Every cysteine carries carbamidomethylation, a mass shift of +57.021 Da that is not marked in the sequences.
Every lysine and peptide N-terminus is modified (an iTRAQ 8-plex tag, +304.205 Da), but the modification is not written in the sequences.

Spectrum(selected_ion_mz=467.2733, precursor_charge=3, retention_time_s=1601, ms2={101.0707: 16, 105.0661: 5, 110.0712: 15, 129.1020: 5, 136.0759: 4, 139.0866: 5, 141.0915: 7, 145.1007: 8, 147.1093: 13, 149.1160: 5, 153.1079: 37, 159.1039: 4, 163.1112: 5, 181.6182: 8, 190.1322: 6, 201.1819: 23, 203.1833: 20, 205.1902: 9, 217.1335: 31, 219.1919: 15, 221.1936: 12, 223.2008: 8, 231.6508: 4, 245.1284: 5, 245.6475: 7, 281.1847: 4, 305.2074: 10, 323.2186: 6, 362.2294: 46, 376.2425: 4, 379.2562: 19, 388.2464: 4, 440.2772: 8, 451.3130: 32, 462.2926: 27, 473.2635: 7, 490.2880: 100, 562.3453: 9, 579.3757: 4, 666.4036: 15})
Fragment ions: 101.07 = Q immonium; 217.13 = int. PF-CO; 245.13 = int. PF; 305.21 = intact tag; 362.23 = b1; 451.31 = y1; 462.29 = a2; 473.26 = b2-NH3; 490.29 = b2; 562.35 = y2-NH3; 579.38 = y2; 666.40 = y3
Leading candidate: GQPFSQK, probability 0.99
Error: -7.1 ppm
Matched intensity: 53%
Backbone bonds with an ion: 5 of 6
Neutral mass: 1398.798 Da
Order not shown by the fragments: P3-F4

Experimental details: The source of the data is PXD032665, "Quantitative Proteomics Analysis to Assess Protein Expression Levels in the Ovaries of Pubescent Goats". Species of origin: Capra hircus. Experimental condition: strain: Anhui white goat; material: ovary; itraq mix: prepubertal and pubertal ovaries. Proteins were subjected to digestion with trypsin. MS instrument: Q Exactive HF.